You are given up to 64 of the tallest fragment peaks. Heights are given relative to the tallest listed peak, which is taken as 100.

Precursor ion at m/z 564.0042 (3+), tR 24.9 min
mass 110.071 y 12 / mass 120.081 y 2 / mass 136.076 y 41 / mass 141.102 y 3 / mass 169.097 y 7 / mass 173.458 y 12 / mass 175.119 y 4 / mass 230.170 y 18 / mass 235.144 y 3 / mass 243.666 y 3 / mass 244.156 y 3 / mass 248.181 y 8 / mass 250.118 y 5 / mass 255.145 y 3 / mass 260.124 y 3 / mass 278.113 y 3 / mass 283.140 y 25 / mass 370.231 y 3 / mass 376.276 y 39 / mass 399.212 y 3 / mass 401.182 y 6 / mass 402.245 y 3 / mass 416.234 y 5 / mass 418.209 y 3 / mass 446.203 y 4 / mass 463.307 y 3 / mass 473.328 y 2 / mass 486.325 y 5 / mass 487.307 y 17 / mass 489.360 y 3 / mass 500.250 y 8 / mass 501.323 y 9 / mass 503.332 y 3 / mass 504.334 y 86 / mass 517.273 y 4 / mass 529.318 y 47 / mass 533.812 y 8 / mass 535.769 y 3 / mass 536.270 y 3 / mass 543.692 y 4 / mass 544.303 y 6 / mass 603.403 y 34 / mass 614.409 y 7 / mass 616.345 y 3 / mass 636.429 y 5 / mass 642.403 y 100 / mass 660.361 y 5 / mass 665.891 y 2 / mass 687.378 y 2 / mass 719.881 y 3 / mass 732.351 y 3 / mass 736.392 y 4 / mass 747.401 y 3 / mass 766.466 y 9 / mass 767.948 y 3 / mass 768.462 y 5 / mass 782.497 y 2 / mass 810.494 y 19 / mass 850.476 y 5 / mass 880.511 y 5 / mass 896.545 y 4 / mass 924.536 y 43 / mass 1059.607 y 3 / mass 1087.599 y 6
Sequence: (+229.16)-EGIIPANYVQK(+229.16), confident
Modified residues: a TMT 6/10/11-plex tag on the N-terminus and a TMT 6/10/11-plex tag on K11 | Calculated monoisotopic mass: 1688.9867 Da | Mass error: +2.4 ppm | Source protein: Tyrosine-protein kinase CSK (CSK, P41240) | Position in protein: 57-67 | Precursor neutral mass: 1688.991 Da
Ions assigned: imm(Y) = 136.076, internal-PA-CO = 141.102, internal-PA = 169.097, whole tag = 230.170, y(2)-NH3 2+ = 244.156, internal-NY-CO = 250.118, internal-NY = 278.113, internal-PAN = 283.140, y(1) = 376.276, b(2) = 416.234, internal-PANY = 446.203, y(2)-H2O = 486.325, y(2)-NH3 = 487.307, a(3) = 501.323, y(2) = 504.334, b(3) = 529.318, y(3) = 603.403, a(4) = 614.409, b(4) = 642.403, y(4) = 766.466, a(6) = 782.497, b(6) = 810.494, y(5) = 880.511, a(7) = 896.545, b(7) = 924.536, a(8) = 1059.607, b(8) = 1087.599

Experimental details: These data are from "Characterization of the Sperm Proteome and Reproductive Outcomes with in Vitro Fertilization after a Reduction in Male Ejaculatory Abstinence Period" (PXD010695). The sample was sourced from Homo sapiens. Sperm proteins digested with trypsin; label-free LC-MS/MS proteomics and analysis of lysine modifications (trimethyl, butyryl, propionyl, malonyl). Recorded for this sample: material: sperm from semen; clinical group: normal. Cleavage enzyme: trypsin. Precursors were fragmented using HCD; instrument: Orbitrap Fusion.